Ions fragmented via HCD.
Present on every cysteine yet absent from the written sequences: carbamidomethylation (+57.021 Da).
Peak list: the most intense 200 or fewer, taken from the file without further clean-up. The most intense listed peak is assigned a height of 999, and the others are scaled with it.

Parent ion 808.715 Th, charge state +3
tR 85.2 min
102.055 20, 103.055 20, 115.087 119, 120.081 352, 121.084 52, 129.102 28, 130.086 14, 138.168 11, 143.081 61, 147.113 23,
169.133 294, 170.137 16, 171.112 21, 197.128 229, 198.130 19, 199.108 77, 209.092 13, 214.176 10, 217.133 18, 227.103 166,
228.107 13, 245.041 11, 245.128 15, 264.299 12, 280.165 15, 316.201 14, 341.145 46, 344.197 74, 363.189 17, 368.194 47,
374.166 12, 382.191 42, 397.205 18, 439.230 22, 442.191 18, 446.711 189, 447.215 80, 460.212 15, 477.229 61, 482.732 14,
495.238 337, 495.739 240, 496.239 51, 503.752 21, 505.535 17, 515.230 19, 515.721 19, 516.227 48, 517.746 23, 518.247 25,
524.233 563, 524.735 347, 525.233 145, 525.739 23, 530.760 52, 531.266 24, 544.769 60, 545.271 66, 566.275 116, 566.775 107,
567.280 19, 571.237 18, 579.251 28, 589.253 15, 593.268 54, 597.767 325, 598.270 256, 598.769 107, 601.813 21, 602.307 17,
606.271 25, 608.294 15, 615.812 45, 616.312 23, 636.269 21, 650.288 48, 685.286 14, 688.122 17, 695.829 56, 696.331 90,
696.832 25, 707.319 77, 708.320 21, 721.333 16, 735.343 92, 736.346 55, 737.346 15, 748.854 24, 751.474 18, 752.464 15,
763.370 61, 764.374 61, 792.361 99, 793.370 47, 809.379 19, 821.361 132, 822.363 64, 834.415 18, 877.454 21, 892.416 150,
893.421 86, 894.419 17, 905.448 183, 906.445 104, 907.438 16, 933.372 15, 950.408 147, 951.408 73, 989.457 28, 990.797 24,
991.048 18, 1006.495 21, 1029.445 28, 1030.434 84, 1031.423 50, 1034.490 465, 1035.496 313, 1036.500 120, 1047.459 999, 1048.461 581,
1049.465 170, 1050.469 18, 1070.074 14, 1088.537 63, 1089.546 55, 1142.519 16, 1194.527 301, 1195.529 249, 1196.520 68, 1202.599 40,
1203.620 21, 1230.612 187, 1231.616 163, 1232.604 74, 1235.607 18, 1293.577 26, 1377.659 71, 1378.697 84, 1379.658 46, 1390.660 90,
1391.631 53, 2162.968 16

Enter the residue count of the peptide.
Number of residues: 23.

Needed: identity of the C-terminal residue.
K, lysine.

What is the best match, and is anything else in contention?
AAPSDHGVGIEPVFPENTENSEK - near certain

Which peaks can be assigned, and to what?
102.06 (immonium E); 115.09 (a2); 120.08 (immonium F); 121.08 (immonium F M+1); 129.10 (y1-H2O); 130.09 (y1-NH3); 143.08 (b2); 147.11 (y1); 169.13 (PV-CO internal); 170.14 (PV-CO internal M+1); 171.11 (GI internal); 197.13 (PV internal); 198.13 (PV internal M+1); 199.11 (EP-CO internal); 209.09 (EP-H2O internal); 217.13 (FP-CO internal); 227.10 (EP internal); 228.11 (EP internal M+1); 245.13 (FP internal); 341.15 (PEN internal); 344.20 (PVF internal); 363.19 (y3); 397.21 (GIEP internal); 442.19 (b5); 477.23 (y4); 515.23 (y9-H2O²⁺); 515.72 (y9-NH3²⁺); 517.75 (b11²⁺); 518.25 (b11²⁺ M+1); 524.23 (y9²⁺); 524.74 (y9²⁺ M+1); 525.23 (y9²⁺ M+2); 525.74 (y9²⁺ M+3); 566.28 (b12²⁺); 566.78 (b12²⁺ M+1); 567.28 (b12²⁺ M+2); 571.24 (PENTE internal); 579.25 (b6); 589.25 (y5-NH3); 593.27 (PSDHGV internal); 597.77 (y10²⁺); 598.27 (y10²⁺ M+1); 598.77 (y10²⁺ M+2); 606.27 (y5); 615.81 (b13²⁺); 616.31 (b13²⁺ M+1); 636.27 (b7); 695.83 (y12²⁺); 696.33 (y12²⁺ M+1); 696.83 (y12²⁺ M+2); 707.32 (y6); 708.32 (y6 M+1); 735.34 (b8); 736.35 (b8 M+1); 737.35 (b8 M+2); 792.36 (b9); 793.37 (b9 M+1); 821.36 (y7); 822.36 (y7 M+1); 877.45 (a10); 905.45 (b10); 906.45 (b10 M+1); 933.37 (y8-NH3); 950.41 (y8); 951.41 (y8 M+1); 1006.50 (a11); 1029.45 (y9-H2O); 1030.43 (y9-NH3); 1034.49 (b11); 1035.50 (b11 M+1); 1036.50 (b11 M+2); 1047.46 (y9); 1048.46 (y9 M+1); 1049.47 (y9 M+2); 1050.47 (y9 M+3); 1194.53 (y10); 1195.53 (y10 M+1); 1230.61 (b13); 1231.62 (b13 M+1); 1390.66 (y12)

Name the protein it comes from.
Tripeptidyl-peptidase 2 (TPP2, P29144), residues 542 to 564.

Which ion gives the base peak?
m/z 1047.459: y9, the last 9 residues (PENTENSEK), charge 1+.

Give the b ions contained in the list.
b2, b5, b6, b7, b8, b9, b10, b11, b12 and b13.